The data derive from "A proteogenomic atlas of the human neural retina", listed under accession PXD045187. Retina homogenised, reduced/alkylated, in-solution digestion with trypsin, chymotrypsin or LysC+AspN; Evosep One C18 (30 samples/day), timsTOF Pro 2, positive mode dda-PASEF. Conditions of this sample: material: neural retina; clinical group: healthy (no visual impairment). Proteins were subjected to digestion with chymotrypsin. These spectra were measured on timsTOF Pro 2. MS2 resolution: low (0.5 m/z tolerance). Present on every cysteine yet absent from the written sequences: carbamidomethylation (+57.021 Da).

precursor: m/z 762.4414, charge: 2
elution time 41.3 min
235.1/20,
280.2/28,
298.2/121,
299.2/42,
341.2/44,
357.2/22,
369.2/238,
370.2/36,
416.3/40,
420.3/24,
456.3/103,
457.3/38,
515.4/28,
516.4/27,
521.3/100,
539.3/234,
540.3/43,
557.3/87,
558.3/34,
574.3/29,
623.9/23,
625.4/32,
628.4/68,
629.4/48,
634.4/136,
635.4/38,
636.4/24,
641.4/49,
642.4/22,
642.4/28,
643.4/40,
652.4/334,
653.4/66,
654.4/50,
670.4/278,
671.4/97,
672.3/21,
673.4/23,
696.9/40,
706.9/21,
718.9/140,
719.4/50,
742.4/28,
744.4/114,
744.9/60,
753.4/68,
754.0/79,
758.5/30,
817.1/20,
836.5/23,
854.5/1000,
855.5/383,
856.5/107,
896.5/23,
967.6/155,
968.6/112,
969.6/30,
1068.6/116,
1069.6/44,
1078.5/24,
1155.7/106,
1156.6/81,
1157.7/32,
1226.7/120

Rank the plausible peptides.
1. SPIASTLPELVQRL (prob. 99%)

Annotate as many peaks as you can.
280.2 b3-H2O, 298.2 b3, 341.2 a4, 369.2 b4, 370.2 b4 M+1, 416.3 y3, 456.3 b5, 457.3 b5 M+1, 515.4 y4, 539.3 b6-H2O, 557.3 b6, 558.3 b6 M+1, 628.4 y5, 652.4 b7-H2O, 653.4 b7-H2O M+1, 670.4 b7, 671.4 b7 M+1, 718.9 y13++, 753.4 p-H2O++, 836.5 y7-H2O, 854.5 y7, 855.5 y7 M+1, 896.5 b9, 967.6 y8, 968.6 y8 M+1, 1068.6 y9, 1069.6 y9 M+1, 1155.7 y10, 1156.6 y10 M+1, 1226.7 y11

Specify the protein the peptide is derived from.
Dynactin subunit 2 (DCTN2, Q13561), residues 320 to 333.

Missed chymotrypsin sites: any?
1, C-terminal to L10.

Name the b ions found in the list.
b3, b4, b5, b6, b7 and b9.

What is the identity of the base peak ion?
Peak m/z 854.5 -> y7: the last 7 residues (PELVQRL), charge 1+.